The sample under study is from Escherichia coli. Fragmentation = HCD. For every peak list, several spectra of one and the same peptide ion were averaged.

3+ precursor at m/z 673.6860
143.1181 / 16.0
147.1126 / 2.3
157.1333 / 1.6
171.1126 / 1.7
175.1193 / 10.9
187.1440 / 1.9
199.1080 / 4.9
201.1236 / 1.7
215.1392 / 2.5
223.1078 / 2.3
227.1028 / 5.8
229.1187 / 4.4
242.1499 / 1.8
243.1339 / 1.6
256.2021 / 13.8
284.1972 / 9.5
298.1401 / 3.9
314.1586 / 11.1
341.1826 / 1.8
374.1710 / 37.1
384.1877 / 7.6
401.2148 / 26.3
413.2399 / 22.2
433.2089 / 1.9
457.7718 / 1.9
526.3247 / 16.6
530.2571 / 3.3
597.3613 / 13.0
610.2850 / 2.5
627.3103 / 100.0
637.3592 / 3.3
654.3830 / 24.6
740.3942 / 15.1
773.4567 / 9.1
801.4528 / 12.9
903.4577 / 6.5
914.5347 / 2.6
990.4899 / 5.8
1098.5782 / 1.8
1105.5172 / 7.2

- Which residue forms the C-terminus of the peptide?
  That is arginine (R).

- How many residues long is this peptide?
  Residues: 17.

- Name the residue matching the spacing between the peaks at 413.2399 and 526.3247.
  The step is 113.0848; leucine or isoleucine (L/I) has residue mass 113.0841 and matches it.

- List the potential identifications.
  [+57.0215]-ILELAGFLDSYIPEPER, 99%

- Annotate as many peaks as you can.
  - 143.1181: a1
- 171.1126: b1
- 175.1193: y1
- 199.1080: internal PE-28
- 201.1236: internal LD-28
- 215.1392: internal LE-28
- 227.1028: internal PE
- 229.1187: internal LD
- 242.1499: internal LAG
- 243.1339: internal LE
- 256.2021: a2
- 284.1972: b2
- 314.1586: y5(2+)
- 384.1877: y3-17
- 401.2148: y3
- 413.2399: b3
- 433.2089: internal GFLD
- 526.3247: b4
- 530.2571: y4
- 597.3613: b5
- 610.2850: y5-17
- 627.3103: y5
- 654.3830: b6
- 740.3942: y6
- 773.4567: a7
- 801.4528: b7
- 903.4577: y7
- 914.5347: b8
- 990.4899: y8
- 1098.5782: b10-18
- 1105.5172: y9

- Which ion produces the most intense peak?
  At m/z 627.3103 the ion is y5, which denotes the last 5 residues (PEPER), charge 1+.

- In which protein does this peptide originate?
  Elongation factor Tu 2 (tufB, P0CE48), residues 189 to 205 (shared; other genes: 1).